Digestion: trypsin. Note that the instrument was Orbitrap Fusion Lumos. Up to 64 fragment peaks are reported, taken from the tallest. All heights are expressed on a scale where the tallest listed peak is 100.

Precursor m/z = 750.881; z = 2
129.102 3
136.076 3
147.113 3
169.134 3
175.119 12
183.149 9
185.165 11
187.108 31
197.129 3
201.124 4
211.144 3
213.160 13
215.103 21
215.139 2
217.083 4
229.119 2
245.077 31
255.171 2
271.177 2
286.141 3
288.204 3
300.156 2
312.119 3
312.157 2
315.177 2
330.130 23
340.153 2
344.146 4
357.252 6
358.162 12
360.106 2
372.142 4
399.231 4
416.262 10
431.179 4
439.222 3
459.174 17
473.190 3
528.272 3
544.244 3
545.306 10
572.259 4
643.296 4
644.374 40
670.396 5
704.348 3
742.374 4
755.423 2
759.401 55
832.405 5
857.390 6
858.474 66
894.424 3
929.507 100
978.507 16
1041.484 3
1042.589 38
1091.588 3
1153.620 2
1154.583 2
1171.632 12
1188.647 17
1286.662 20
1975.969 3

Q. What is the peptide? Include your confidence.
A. N[Deamidated]VDELAVDVEQLR
Confidence in the match: confident

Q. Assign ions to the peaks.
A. 175.119 is y1, 187.108 is a2, 201.124 is VE-CO internal, 215.103 is b2, 217.083 is DE-CO internal, 229.119 is VE internal, 245.077 is DE internal, 271.177 is y2-NH3, 286.141 is AVD internal, 288.204 is y2, 312.119 is b3-H2O, 330.130 is b3, 340.153 is DEL-H2O internal, 344.146 is VDE internal, 358.162 is DEL internal, 399.231 is y3-NH3, 416.262 is y3, 431.179 is a4, 459.174 is b4, 545.306 is y4, 572.259 is b5, 643.296 is b6, 644.374 is y5, 759.401 is y6, 857.390 is b8, 858.474 is y7, 929.507 is y8, 1042.589 is y9, 1153.620 is y10-H2O, 1171.632 is y10, 1286.662 is y11

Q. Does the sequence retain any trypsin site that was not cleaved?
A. No.

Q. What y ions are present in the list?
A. y1, y2, y3, y4, y5, y6, y7, y8, y9, y10 and y11.

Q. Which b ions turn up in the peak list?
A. b2, b3, b4, b5, b6 and b8.